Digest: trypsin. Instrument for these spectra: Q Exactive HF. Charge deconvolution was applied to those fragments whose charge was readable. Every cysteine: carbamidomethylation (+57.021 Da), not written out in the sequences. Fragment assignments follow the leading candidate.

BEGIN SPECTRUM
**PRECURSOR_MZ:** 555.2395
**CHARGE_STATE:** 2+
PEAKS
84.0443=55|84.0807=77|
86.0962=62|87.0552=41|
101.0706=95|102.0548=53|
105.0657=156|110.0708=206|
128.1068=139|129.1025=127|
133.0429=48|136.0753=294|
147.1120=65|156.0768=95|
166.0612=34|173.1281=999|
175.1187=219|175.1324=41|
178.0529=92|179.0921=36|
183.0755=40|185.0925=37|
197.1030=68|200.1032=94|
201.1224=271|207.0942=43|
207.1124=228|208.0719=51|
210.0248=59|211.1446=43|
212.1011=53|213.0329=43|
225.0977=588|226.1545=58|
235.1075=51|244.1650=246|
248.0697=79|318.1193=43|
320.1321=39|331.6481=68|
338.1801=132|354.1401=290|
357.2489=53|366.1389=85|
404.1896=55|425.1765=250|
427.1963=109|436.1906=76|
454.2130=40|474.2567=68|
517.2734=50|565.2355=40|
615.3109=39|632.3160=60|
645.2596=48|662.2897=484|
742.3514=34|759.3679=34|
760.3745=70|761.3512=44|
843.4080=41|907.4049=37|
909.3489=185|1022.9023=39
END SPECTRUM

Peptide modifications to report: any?
No, there is none to report.

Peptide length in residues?
9 amino acid residues.

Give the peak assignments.
mz,ion
175.1187,y1
436.1906,y3
565.2355,y4
662.2897,y5
331.6481,y5(2+)
909.3489,y7
201.1224,b2
318.1193,y2-17
645.2596,y5-17
173.1281,a2
84.0443,E-18 immonium
102.0548,E immonium
133.0429,C(cam) immonium

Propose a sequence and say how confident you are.
TVSCPETCR - confident

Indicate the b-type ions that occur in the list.
b2.